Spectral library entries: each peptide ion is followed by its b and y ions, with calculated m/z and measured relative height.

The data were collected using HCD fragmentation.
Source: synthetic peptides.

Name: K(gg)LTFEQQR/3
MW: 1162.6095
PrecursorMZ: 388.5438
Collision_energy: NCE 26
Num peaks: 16
175.119 180 y1
216.122 30 y3++
229.142 20 b3++
280.643 10 y4++
303.178 370 y2
354.177 150 y5++
356.229 400 b2
367.198 10 b5++
404.701 30 y6++
431.236 999 y3
457.277 579 b3
560.279 949 y4
604.345 250 b4
707.347 659 y5
733.388 60 b5
808.395 120 y6

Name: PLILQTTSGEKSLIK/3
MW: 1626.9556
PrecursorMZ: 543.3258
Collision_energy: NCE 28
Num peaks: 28
147.113 150 y1
187.144 10 y3++
211.144 470 b2
260.197 50 y2
294.708 10 y5++
324.228 170 b3
387.740 30 y7++
431.256 70 y8++
437.312 60 b4
460.313 30 y4
481.779 50 y9++
532.303 70 y10++
565.371 60 b5
588.408 30 y5
596.333 230 y11++
628.348 60 b12++
652.875 559 y12++
666.419 30 b6
709.417 999 y13++
717.451 20 y6
765.959 390 y14++
774.472 90 y7
861.504 160 y8
962.552 100 y9
1040.562 10 b10
1063.599 120 y10
1191.658 40 y11
1304.742 10 y12

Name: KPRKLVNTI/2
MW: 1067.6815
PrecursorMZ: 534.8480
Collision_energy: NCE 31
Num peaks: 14
132.102 100 y1
233.150 390 y2
347.193 50 y3
361.755 110 b6++
382.256 30 b3
418.777 390 b7++
469.301 999 b8++
470.801 150 y8++
623.435 170 b5
722.504 490 b6
836.547 430 b7
843.541 60 y7
937.594 60 b8
940.594 330 y8

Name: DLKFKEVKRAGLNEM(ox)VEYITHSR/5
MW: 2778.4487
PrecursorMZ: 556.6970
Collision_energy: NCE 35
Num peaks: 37
175.119 370 y1
200.109 150 y3++
229.118 220 b2
250.632 180 y4++
262.151 240 y2
307.174 120 y5++
357.213 30 b3
381.213 30 b6++
388.706 190 y6++
399.210 400 y3
424.919 10 b11+++
430.747 10 b7++
453.227 130 y7++
462.614 30 b12+++
500.258 999 y4
500.628 100 b13+++
502.762 170 y8++
504.282 90 b4
543.642 220 b14+++
572.846 30 b9++
576.279 30 y9++
592.654 220 b15+++
613.342 330 y5
625.677 30 b16+++
636.875 70 b11++
668.691 30 b17+++
693.417 70 b12++
750.438 140 b13++
759.399 20 y19+++
761.419 20 b6
776.405 270 y6
814.960 130 b14++
888.477 80 b15++
905.448 90 y7
938.011 20 b16++
1002.533 20 b17++
1004.516 30 y8

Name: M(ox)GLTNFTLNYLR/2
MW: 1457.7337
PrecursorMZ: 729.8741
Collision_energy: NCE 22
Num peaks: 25
175.119 240 y1
205.064 330 b2
288.203 210 y2
318.148 909 b3
419.196 330 b4
451.266 220 y3
520.780 20 y8++
533.239 130 b5
565.309 400 y4
571.304 60 y9++
627.846 70 y10++
656.356 20 y11++
678.393 350 y5
680.307 230 b6
779.441 829 y6
781.355 60 b7
894.439 60 b8
926.509 480 y7
1008.482 50 b9
1040.552 539 y8
1141.600 999 y9
1171.545 50 b10
1254.684 70 y10
1284.629 50 b11
1311.706 50 y11

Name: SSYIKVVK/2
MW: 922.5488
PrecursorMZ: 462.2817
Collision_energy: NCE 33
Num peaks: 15
147.113 999 y1
175.071 290 b2
246.181 270 y2
338.135 210 b3
345.250 260 y3
375.250 370 y6++
418.766 320 y7++
451.219 100 b4
473.345 500 y4
579.314 30 b5
586.429 619 y5
678.382 220 b6
749.492 490 y6
777.451 60 b7
836.524 110 y7

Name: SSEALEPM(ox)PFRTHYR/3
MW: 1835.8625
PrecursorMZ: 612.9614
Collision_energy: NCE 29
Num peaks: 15
175.071 170 b2
175.119 80 y1
304.114 140 b3
338.182 10 y2
375.151 150 b4
488.235 40 b5
488.759 60 y7++
562.277 20 y8++
610.803 999 y9++
617.278 10 b6
675.325 450 y10++
731.867 490 y11++
767.385 500 y12++
831.906 210 y13++
875.422 20 y14++

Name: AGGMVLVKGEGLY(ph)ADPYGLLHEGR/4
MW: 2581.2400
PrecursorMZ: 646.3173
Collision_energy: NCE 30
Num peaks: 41
129.066 90 b2
175.119 40 y1
186.087 260 b3
232.140 80 y2
249.625 60 y4++
306.167 30 y5++
317.128 250 b4
361.183 70 y3
362.709 40 y6++
391.219 50 y7++
416.196 90 b5
472.751 20 y8++
498.242 250 y4
521.277 999 y9++
528.580 40 y13+++
529.280 70 b6
547.587 50 y14+++
578.791 90 y10++
611.326 200 y5
614.309 90 y11++
652.307 280 y17+++
685.330 300 y18+++
723.024 569 y19+++
724.410 60 y6
735.824 160 y12++
756.047 490 y20+++
781.432 260 y7
792.366 30 y13++
799.727 30 y21+++
818.734 80 y22+++
820.877 120 y14++
837.742 70 y23+++
913.909 220 y16++
942.508 30 b10
944.495 90 y8
977.957 100 y17++
1027.491 30 y18++
1041.548 230 y9
1156.575 30 y10
1227.612 40 y11
1470.641 20 y12

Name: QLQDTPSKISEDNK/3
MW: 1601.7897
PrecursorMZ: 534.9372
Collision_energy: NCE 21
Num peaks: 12
242.150 150 b2
261.156 250 y2
353.174 350 y6++
505.225 100 y4
509.264 849 y9++
559.788 549 y10++
592.257 300 y5
617.302 999 y11++
671.828 100 b12++
681.331 699 y12++
705.341 100 y6
737.873 100 y13++